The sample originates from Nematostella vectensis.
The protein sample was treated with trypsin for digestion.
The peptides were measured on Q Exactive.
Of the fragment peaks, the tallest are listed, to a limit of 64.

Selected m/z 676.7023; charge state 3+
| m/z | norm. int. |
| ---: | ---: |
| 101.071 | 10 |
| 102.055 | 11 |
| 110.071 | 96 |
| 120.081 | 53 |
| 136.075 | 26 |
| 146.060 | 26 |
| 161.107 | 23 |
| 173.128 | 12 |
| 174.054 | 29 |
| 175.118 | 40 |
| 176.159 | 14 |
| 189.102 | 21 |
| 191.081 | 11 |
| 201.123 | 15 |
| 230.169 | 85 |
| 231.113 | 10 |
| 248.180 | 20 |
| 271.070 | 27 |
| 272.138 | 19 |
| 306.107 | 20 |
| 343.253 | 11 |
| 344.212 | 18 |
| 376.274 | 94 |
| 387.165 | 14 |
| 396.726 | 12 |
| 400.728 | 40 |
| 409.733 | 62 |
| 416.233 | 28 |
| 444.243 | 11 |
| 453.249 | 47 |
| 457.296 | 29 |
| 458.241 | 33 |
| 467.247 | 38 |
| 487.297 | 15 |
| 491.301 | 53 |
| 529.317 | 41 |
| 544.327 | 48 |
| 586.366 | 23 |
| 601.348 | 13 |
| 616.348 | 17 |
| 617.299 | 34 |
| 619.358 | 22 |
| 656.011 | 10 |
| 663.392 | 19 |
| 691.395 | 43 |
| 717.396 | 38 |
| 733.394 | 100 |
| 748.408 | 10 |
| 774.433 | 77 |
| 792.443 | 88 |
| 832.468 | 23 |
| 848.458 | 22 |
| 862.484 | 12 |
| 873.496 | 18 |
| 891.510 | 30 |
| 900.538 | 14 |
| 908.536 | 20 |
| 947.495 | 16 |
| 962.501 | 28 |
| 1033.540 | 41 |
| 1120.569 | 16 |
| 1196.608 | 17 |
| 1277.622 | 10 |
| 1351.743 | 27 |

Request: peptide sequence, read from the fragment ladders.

Precursor m/z 676.7023 at 3+ works out to 2027.085 Da neutral mass.

y series | from C-terminus | start H2O + H+ (19.018):
y1 376.274: +357.256 = K(+229.16)
y2 491.301: +115.027 = D
y3 619.358: +128.057 = Q
y? 733.394: +114.036 = possibly N, or G + G
y? 832.468: +99.074 = V
y? 947.495: +115.027 = D
Whole peptide (MH+) minus the last y ion: 1080.60 = a gap, not read here

b series, read from the N-terminus, starting from a proton (1.007):
b1 344.212: +343.205 = N with the terminal +229.16
b2 457.296: +113.084 = L/I
b3 544.327: +87.031 = S
b4 691.395: +147.068 = F
b5 792.443: +101.048 = T
b6 891.510: +99.067 = V
b? 1196.608: +305.098 = a gap, not read here

From b 891.510, y 947.495 and the neutral mass: 190.09 = W(+3.99)

So far the sequence reads [+229.1629]-NLSFTVW[+3.9949]DV[114.036]QDK[+229.1629], with masses in place of the unread parts. L = Leu or Ile.

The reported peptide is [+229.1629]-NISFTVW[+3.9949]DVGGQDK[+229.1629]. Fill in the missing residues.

114.036: GG, 114.043 by calculation
Total: 2027.073 Da calculated, 2027.085 Da from the precursor.

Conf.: highly likely
Peak labels:
- 376.274: y1 +K[+229.1629]
- 491.301: y2 +D
- 619.358: y3 +Q
- 733.394: y5 +GG
- 832.468: y6 +V
- 947.495: y7 +D
- 344.212: b1 +[+229.1629]-N
- 457.296: b2 +I
- 544.327: b3 +S
- 691.395: b4 +F
- 792.443: b5 +T
- 891.510: b6 +V
- 1196.608: b8 +W[+3.9949]D
- 601.348: y3-H2O
- 774.433: b5-H2O
- 873.496: b6-H2O
- 101.071: immonium Q
- 120.081: immonium F
- 230.169: cleaved tag